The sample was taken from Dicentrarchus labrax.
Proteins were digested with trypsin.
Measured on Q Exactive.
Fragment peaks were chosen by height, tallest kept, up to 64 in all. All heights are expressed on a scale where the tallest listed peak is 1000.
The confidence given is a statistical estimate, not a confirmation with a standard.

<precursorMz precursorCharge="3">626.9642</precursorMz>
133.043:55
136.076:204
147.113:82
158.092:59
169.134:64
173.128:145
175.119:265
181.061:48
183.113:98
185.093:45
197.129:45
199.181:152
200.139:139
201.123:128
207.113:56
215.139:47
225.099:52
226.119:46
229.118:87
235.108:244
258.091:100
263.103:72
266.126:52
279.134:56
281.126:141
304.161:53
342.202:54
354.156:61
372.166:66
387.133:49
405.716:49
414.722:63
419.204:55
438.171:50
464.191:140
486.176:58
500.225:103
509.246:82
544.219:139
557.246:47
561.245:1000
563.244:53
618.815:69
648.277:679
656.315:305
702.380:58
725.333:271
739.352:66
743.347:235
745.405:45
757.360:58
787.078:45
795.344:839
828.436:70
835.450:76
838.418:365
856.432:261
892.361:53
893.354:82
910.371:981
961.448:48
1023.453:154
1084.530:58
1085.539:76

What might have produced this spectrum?
1. FSHQGVSLIDFSPC(cam)ER, very strong, 99%

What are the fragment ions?
| m/z | ion |
|---|---|
| 133.043 | imm(C(cam)) |
| 158.092 | y(1)-NH3+ |
| 173.128 | int. SL-CO |
| 175.119 | y(1)+ |
| 183.113 | int. SL-H2O |
| 185.093 | int. SP |
| 201.123 | int. SL |
| 207.113 | a(2)+ |
| 225.099 | int. SH |
| 229.118 | int. ID |
| 235.108 | b(2)+ |
| 258.091 | int. PC(cam) |
| 263.103 | int. DF |
| 266.126 | int. HQ |
| 281.126 | y(4)++ |
| 304.161 | y(2)+ |
| 342.202 | int. LID |
| 354.156 | b(3)-H2O+ |
| 372.166 | b(3)+ |
| 387.133 | int. PC(cam)E |
| 464.191 | y(3)+ |
| 500.225 | b(4)+ |
| 544.219 | y(4)-NH3+ |
| 557.246 | b(5)+ |
| 561.245 | y(4)+ |
| 648.277 | y(5)+ |
| 656.315 | b(6)+ |
| 725.333 | b(7)-H2O+ |
| 743.347 | b(7)+ |
| 795.344 | y(6)+ |
| 828.436 | a(8)+ |
| 838.418 | b(8)-H2O+ |
| 856.432 | b(8)+ |
| 892.361 | y(7)-H2O+ |
| 910.371 | y(7)+ |
| 1023.453 | y(8)+ |

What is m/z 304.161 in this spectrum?
The peak at m/z 304.161 comes from y(2)+, that is, the last 2 residues (ER), charge 1+.

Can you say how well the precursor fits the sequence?
Theory gives m/z 626.9650; the error is then -1.2 ppm.